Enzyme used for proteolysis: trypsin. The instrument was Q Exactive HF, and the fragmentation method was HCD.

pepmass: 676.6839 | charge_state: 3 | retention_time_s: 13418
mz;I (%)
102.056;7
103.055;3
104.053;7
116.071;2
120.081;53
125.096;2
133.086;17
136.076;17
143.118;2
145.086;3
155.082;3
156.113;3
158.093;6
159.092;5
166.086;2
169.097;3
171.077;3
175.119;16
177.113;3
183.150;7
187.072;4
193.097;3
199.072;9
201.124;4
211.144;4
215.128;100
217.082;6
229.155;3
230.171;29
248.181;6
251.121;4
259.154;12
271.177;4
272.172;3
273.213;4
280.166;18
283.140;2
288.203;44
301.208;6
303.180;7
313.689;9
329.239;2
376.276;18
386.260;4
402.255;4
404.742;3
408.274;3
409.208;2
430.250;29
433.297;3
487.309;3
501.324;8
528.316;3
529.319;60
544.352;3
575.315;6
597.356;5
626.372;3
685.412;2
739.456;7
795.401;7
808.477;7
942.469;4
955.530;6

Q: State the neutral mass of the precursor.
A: The neutral mass is 2027.030 Da, from (m/z − 1.00728) × 3.

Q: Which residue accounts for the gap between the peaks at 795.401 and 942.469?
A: The spacing of 147.068 matches phenylalanine (F), whose residue mass is 147.068.

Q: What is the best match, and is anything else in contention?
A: [TMT6plex]-AEVPLSEMFGYATDLR
ID confidence: very high

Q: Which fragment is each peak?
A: 102.056: immonium E | 104.053: immonium M | 120.081: immonium F | 136.076: immonium Y | 158.093: y1-NH3 | 175.119: y1 | 183.150: int PL-CO | 199.072: int SE-H2O | 201.124: int LS | 211.144: int PL | 217.082: int SE | 230.171: tag ion | 271.177: y2-NH3 | 273.213: a1 | 288.203: y2 | 301.208: b1 | 402.255: a2 | 430.250: b2 | 501.324: a3 | 529.319: b3 | 575.315: y5 | 626.372: b4 | 739.456: b5 | 795.401: y7 | 808.477: b6-H2O | 942.469: y8 | 955.530: b7

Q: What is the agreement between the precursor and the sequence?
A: The calculated m/z equals 676.6818; accordingly, the error equals +3.1 ppm.

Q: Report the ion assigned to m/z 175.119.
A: Ion: y1. m/z: 175.119. Corresponds to the last residue (R), charge 1+.

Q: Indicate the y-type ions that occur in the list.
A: y1, y2, y5, y7 and y8.

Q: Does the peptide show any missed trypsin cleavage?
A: No missed sites.